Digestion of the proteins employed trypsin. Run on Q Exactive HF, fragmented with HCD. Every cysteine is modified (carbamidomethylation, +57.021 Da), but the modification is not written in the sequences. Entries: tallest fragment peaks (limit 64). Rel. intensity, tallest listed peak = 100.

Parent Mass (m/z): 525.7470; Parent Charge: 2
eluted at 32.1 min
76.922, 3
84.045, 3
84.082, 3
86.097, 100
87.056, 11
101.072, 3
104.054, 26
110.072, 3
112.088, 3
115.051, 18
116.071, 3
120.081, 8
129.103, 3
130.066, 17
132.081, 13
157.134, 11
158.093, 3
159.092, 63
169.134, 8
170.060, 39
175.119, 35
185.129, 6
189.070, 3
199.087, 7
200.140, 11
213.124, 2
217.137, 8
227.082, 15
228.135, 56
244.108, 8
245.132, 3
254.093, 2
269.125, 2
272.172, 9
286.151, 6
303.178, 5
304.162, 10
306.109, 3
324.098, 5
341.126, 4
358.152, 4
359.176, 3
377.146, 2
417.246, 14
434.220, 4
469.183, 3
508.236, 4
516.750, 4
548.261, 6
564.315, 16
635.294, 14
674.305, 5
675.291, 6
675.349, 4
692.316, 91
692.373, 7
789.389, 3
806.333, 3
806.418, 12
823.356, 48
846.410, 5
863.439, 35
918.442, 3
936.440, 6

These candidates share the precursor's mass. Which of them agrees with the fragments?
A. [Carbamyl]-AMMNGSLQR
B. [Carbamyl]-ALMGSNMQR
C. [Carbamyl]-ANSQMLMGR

The answer is [Carbamyl]-ALMGSNMQR, option B. Matched b and y fragment ions: 4 for A, 11 for B and 4 for C.

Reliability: 0.85
Peak assignments:
ion	m/z
imm Q-NH3	84.045
imm L/I	86.097
a1	87.056
imm Q	101.072
imm M	104.054
imm R-NH3	112.088
b1	115.051
y1-NH3	158.093
y1	175.119
internal MG	189.070
a2	200.140
internal LM-CO	217.137
b2	228.135
internal LM	245.132
y2-NH3	286.151
y2	303.178
b3	359.176
y3	434.220
y4	548.261
y5	635.294
y6-H2O	674.305
y6-NH3	675.291
y6	692.316
y7-NH3	806.333
y7	823.356
y8	936.440